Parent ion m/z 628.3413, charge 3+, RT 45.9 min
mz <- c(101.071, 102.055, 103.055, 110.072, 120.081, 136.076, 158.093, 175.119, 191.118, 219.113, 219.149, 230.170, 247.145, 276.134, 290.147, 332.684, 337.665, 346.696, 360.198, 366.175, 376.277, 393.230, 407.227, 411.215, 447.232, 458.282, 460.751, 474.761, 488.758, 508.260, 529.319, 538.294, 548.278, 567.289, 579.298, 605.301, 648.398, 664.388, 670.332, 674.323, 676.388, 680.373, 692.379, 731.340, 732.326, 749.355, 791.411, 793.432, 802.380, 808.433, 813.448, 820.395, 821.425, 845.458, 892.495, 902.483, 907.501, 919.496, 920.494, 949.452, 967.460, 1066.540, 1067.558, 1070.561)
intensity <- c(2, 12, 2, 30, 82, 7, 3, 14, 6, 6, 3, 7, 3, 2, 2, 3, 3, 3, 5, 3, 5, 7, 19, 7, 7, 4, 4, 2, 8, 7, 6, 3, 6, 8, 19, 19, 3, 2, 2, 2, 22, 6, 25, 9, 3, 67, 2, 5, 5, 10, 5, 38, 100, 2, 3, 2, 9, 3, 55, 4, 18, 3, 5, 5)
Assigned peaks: Q immonium (101.071), H immonium (110.072), F immonium (120.081), Y immonium (136.076), y1-NH3 (158.093), y1 (175.119), whole tag (230.170), b5^2 (407.227), b2 (458.282), b6^2 (488.758), b3 (529.319), b7^2 (538.294), y5 (567.289), b4 (676.388), y6 (680.373), y7-NH3 (791.411), y7 (808.433), b5 (813.448), y8 (907.501), y9 (1070.561)
Leading candidate: [TMT6plex]-IDAFHYVQLGTAYR (confidence 0.99)
PTMs: a TMT 6/10/11-plex tag on the N-terminus; Chemical formula: C85[13C]4H132N21[15N]O23; Matched intensity: 34%; Bonds covered: 9 of 13; Order not shown by the fragments: I1-D2, G10-Y13

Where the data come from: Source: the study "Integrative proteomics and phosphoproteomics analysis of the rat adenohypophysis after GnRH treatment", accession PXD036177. Organism of origin: Rattus norvegicus. The sample: material: adenohypophysis; multiplexed conditions: negative control and GnRH (gonadorelin) treated. Digested with trypsin. The peptide ions were fragmented by HCD; the mass spectrometer was Q Exactive HF.